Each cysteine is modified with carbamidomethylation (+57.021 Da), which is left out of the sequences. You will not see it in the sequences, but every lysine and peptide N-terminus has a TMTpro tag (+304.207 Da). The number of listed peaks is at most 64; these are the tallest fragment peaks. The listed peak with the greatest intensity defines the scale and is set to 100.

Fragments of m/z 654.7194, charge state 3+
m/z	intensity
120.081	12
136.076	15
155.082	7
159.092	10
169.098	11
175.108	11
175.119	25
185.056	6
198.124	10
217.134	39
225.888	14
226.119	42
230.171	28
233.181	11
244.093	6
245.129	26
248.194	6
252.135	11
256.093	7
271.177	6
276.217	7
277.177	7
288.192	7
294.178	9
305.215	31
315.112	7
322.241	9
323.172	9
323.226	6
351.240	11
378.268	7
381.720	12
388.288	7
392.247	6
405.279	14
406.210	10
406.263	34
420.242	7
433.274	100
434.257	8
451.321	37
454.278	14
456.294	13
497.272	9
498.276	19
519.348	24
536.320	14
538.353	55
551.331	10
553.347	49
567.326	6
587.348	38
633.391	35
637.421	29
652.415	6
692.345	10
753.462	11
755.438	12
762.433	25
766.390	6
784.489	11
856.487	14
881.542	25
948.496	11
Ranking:
- QPGPATPQPFVSK (99%)
PTMs: only the fixed ones | Calculated monoisotopic mass: 1961.1231 Da | Precursor error: +6.7 ppm | Share of listed intensity explained: 40% | Organism: Rattus norvegicus | Order taken from the database: P2-G3, P4-A5, P7-Q8
Fragment matches:
120.081	12	imm F
136.076	15	?
155.082	7	?
159.092	10	?
169.098	11	?
175.108	11	?
175.119	25	?
185.056	6	?
198.124	10	?
217.134	39	?
225.888	14	?
226.119	42	int. GPA
230.171	28	?
233.181	11	?
244.093	6	?
245.129	26	?
248.194	6	?
252.135	11	int. PGP
256.093	7	?
271.177	6	?
276.217	7	?
277.177	7	?
288.192	7	?
294.178	9	?
305.215	31	cleaved tag
315.112	7	?
322.241	9	?
323.172	9	int. PQP
323.226	6	?
351.240	11	?
378.268	7	?
381.720	12	?
388.288	7	?
392.247	6	?
405.279	14	a1
406.210	10	?
406.263	34	?
420.242	7	?
433.274	100	b1
434.257	8	?
451.321	37	y1
454.278	14	?
456.294	13	?
497.272	9	?
498.276	19	?
519.348	24	?
536.320	14	?
538.353	55	y2
551.331	10	?
553.347	49	?
567.326	6	?
587.348	38	b3
633.391	35	?
637.421	29	y3
652.415	6	?
692.345	10	?
753.462	11	?
755.438	12	b5
762.433	25	?
766.390	6	?
784.489	11	y4
856.487	14	b6
881.542	25	y5
948.496	11	?

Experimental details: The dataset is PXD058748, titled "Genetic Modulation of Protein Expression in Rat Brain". The specimen is from Rattus norvegicus. Enzyme: trypsin. Which instrument and fragmentation? Orbitrap Fusion and HCD.